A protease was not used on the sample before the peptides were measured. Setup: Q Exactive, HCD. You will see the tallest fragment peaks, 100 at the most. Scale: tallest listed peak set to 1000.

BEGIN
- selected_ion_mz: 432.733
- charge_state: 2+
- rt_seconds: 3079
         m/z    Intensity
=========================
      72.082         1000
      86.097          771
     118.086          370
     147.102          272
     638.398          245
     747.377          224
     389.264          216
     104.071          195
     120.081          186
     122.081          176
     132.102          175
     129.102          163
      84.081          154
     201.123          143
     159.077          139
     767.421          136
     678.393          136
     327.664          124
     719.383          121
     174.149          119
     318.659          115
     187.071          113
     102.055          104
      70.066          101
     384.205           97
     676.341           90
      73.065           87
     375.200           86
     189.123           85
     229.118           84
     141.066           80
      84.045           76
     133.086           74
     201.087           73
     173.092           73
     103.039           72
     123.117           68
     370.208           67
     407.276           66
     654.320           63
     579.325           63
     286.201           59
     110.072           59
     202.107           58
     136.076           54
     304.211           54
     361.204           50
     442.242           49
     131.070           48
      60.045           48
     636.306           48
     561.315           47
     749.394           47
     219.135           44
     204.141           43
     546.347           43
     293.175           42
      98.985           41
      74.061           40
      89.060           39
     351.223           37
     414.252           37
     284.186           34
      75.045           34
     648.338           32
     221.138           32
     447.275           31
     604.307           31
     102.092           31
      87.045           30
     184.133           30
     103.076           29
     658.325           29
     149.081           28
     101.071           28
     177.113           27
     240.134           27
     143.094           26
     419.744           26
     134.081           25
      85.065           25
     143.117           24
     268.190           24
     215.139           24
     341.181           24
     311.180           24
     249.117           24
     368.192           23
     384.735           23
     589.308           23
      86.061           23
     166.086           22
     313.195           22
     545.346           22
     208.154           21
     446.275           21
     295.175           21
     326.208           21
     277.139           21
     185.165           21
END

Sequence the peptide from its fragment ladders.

The precursor, m/z 432.733 with charge state 2+, has neutral mass 863.451 Da.

y series (read from the C-terminus; start 19.018, water plus a proton):
y1 118.086: +99.068 = V
y2 189.123: +71.037 = A
y? 579.325: +390.202 = a stretch that the mass alone does not identify
y? 678.393: +99.068 = V
Interval from the last y ion to the full peptide (MH+): 186.07 = perhaps W, or A + D, or E + G (order unknown)

b fragments, read from the N-terminus, starting with one proton (1.007):
b? 187.071: +186.064 = perhaps W, or A + D, or E + G (order unknown)
b? 442.242: +255.171 = perhaps R + V (order unknown)
b? 589.308: +147.066 = F
b? 676.341: +87.033 = S
b? 747.377: +71.036 = A
End of the b ladder to MH+ - H2O: 99.07 = V

Across the two ladders, b 442.242 to the complement of y 579.325: 156.10 = R

Together the steps give <gap 186.064>VRFSAV, with each open stretch written as its mass.

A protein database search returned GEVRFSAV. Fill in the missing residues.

- GE: calculated 186.064, observed 186.064
Total: 863.450 Da calculated, 863.451 Da from the precursor.

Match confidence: 95%
Peak identities:
118.086,y_1
189.123,y_2
579.325,y_5
678.393,y_6
187.071,b_2
442.242,b_4
589.308,b_5
676.341,b_6
747.377,b_7
561.315,y_5-18
658.325,b_6-18
159.077,a_2
719.383,a_7
60.045,S immonium
72.082,V immonium
84.045,E-18 immonium
102.055,E immonium
120.081,F immonium